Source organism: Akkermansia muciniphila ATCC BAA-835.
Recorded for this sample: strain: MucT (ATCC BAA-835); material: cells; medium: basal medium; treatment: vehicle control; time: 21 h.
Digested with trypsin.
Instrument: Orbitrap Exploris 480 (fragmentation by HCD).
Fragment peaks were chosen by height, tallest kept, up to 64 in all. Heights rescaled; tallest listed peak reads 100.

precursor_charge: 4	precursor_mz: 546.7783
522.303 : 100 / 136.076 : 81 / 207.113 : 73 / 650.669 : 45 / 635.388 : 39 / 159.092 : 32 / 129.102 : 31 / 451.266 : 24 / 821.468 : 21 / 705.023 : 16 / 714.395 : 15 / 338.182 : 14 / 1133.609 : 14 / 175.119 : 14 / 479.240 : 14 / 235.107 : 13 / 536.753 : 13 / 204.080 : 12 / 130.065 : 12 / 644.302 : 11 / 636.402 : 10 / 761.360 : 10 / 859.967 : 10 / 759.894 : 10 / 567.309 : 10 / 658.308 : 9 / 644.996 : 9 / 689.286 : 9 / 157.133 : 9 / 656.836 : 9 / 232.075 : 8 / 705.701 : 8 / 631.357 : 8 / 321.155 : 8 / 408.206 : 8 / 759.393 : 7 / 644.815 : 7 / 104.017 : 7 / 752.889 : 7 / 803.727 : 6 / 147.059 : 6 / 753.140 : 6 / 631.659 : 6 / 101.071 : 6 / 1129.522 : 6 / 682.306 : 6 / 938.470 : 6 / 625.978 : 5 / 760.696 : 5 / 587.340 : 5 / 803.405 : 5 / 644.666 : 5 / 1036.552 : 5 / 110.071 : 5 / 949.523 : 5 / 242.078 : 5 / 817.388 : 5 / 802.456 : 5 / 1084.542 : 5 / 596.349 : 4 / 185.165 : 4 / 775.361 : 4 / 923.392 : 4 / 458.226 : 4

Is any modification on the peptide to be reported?
Yes. Modification(s): propionamide on C4.

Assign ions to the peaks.
175.119 (y1 +R), 338.182 (y2 +Y), 451.266 (y3 +I), 522.303 (y4 +A), 635.388 (y5 +L), 821.468 (y6 +W), 949.523 (y7 +Q), 1036.552 (y8 +S), 1133.609 (y9 +P), 567.309 (y9^2), 631.357 (y10^2 +K), 802.456 (y13^2 +DKV), 859.967 (y14^2 +D), 631.659 (y15^3 +C[Propionamide]), 650.669 (y16^3 +G), 705.023 (y17^3 +Y), 235.107 (b2 +AY), 923.392 (b8), 775.361 (b13^2), 321.155 (y2-NH3), 938.470 (y15-NH3^2), 207.113 (a2), 204.080 (int. GC[Propionamide]-CO), 232.075 (int. GC[Propionamide]), 458.226 (int. DDKV), 101.071 (imm(Q)), 136.076 (imm(Y)), 159.092 (imm(W))

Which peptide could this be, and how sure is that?
AYGC[Propionamide]DDKVKPSQWLAIYR 0.85